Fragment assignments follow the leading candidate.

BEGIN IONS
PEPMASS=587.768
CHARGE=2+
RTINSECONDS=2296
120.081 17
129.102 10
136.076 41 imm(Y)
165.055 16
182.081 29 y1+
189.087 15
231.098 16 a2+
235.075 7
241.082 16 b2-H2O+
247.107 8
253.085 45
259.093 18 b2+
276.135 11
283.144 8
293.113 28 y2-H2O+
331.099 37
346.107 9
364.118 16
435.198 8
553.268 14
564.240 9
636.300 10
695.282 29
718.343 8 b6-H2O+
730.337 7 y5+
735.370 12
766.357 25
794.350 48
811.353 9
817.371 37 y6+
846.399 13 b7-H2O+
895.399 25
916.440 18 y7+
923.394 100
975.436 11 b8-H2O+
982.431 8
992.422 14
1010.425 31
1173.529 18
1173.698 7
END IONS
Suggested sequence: EEVSKYQEY [99%]
Cleavages seen: 4 of 8 | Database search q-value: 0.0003 | Neutral mass: 1173.521 Da | Stretches of unproven order: K5-E8
Probably co-isolated: RYDEMVESM[Oxidation]/2 at m/z 588.24, with y2+ 253.085, b3+ 435.198, b4+ 564.240, b5+ 695.282, b6+ 794.350, b7+ 923.394, b8+ 1010.425

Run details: The sample under study is from Homo sapiens. Conditions of this sample: material: primary tumor tissue (sigmoid colon); clinical group: colon adenocarcinoma; extract: HLA class I peptides (W6/32 immunoprecipitation). The peptides were measured without protease digestion. Mass spectrometer used: Orbitrap Ascend.